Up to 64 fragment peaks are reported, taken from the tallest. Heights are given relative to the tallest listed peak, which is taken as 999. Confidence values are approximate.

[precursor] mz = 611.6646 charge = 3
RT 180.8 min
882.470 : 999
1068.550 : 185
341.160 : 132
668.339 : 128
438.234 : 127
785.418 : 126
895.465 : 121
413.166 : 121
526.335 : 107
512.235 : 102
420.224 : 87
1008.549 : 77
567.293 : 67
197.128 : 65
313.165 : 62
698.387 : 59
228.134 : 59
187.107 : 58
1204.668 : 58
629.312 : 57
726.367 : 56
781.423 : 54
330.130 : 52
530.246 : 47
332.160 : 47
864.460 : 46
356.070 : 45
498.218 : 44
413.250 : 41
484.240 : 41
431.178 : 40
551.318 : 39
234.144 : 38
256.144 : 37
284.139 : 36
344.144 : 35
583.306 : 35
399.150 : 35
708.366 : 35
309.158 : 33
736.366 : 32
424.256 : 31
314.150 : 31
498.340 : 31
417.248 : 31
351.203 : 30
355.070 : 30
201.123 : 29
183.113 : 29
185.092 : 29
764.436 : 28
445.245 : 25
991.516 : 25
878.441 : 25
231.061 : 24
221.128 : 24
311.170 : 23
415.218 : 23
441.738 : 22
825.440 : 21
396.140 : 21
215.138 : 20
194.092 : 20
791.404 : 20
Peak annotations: 234.144 [y2 +SK], 420.224 [y3 +W], 567.293 [y4 +F], 668.339 [y5 +T], 781.423 [y6 +L], 895.465 [y7 +N], 1008.549 [y8 +L], 1204.668 [y10 +PV], 187.107 [b2 +VS], 415.218 [b4 +ID], 530.246 [b5 +D], 629.312 [b6 +V], 726.367 [b7 +P], 825.440 [b8 +V], 878.441 [y7-NH3], 991.516 [y8-NH3], 512.235 [b5-H2O], 330.130 [DDV internal], 344.144 [IDD internal], 424.256 [PVLN internal], 431.178 [SIDD internal]
Peptide candidates: {"VSIDDVPVLNLTFWSK": "near certain"}
PTMs: none
Calculated mass: 1831.9720 Da
Precursor error: -0.0 ppm
Bond coverage: 12 of 15
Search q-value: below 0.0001
Protein match: AcrB/AcrD/AcrF family protein (CT2047, Q8KAV4)
Residues: 136-151
Organism: Chlorobaculum tepidum

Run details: Material from Chlorobaculum tepidum TLS was analysed. Recorded for this sample: material: whole cell lysate; time: 20 hours post incubation. Protease used: trypsin. Acquired with HCD fragmentation.